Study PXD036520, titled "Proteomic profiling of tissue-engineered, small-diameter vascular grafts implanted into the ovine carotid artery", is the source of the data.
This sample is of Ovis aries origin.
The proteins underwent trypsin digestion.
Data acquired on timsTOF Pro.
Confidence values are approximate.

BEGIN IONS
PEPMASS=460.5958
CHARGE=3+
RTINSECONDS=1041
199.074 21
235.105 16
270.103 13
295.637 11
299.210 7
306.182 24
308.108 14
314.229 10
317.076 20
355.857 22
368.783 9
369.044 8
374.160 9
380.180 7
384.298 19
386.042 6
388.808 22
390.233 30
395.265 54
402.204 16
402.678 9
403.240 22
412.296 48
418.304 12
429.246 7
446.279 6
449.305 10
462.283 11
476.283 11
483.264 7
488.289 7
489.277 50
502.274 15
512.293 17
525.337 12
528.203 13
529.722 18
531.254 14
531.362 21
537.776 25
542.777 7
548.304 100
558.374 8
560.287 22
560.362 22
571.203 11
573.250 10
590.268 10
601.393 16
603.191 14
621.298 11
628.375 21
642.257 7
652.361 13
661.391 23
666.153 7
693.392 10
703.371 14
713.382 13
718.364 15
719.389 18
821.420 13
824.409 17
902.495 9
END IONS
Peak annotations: 548.304 y5+ | 395.265 b4-NH3+ | 412.296 b4+ | 390.233 y3+ | 661.391 y6+ | 384.298 a4+ | 719.389 b6+ | 402.204 y7-H2O++ | 821.420 y7+ | 902.495 b8-NH3+ | 299.210 b3+
Peptide candidates:
1) KAVIFC(cam)LSADKK: 0.99
Chemical formula: C62H106N16O17S; Monoisotopic mass: 1378.7643 Da; Precursor error: +1.0 ppm; Bonds covered: 6 of 11; Neutral mass: 1378.766 Da; Order not shown by the fragments: K1-V3, S8-A9, D10-K12